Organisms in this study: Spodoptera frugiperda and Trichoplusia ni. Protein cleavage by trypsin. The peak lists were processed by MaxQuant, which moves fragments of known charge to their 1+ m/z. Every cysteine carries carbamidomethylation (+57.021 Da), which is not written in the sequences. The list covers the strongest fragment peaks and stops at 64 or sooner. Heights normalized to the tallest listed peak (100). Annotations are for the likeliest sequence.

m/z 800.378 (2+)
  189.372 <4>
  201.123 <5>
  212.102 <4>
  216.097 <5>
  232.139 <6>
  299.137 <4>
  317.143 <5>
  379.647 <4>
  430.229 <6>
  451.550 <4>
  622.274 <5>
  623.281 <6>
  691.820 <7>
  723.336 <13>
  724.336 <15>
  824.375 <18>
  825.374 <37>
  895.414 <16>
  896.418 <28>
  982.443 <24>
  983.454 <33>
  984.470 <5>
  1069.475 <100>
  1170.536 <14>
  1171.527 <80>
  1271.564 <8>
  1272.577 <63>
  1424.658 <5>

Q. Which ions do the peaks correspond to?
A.
232.14  y2
622.27  y6
723.34  y7
824.38  y8
895.41  y9
982.44  y10
1069.48  y11
1170.54  y12
1271.56  y13
201.12  b2
430.23  b4
216.10  internal SQ
299.14  internal SQT-H2O
317.14  internal SQT

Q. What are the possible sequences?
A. LSQTTSSATTSSSEGR [99%]